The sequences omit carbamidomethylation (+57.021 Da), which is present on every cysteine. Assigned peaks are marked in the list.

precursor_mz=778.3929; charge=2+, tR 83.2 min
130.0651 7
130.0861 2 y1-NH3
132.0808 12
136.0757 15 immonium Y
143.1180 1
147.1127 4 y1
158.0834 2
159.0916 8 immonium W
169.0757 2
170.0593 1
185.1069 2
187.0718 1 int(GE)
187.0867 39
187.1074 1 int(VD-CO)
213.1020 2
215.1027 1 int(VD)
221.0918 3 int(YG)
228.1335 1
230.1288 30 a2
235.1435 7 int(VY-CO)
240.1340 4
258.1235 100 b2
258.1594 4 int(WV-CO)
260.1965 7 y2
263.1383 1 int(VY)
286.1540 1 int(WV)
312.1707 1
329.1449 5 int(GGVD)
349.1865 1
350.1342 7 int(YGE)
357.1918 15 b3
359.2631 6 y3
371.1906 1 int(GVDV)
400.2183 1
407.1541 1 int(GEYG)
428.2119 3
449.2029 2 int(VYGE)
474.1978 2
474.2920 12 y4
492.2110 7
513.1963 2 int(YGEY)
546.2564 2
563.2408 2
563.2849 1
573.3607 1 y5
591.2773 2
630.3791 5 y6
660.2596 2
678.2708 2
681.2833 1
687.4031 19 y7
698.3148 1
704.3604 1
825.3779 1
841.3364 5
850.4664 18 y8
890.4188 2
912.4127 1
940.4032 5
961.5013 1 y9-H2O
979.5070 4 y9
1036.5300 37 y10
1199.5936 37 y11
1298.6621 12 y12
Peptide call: AWVYGEYGGVDVLK
ID confidence: almost certain
Could also be: nothing close
Chemical formula: C74H106N16O21 | Calculated mass: 1554.7718 Da | Explained intensity: 76% | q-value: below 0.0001 | Protein: Enoyl reductase (ER) domain-containing protein (KK1_001103, A0A151SJE7) | Organism: Cajanus cajan | Neutral mass: 1554.771 Da | Residues whose order the peaks leave open: A1-W2

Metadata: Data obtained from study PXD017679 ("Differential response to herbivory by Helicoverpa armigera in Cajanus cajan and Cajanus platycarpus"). Species of origin: Cajanus cajan. Sample conditions: material: leaf. The proteins were cleaved with trypsin. The instrument in this experiment was Q Exactive HF.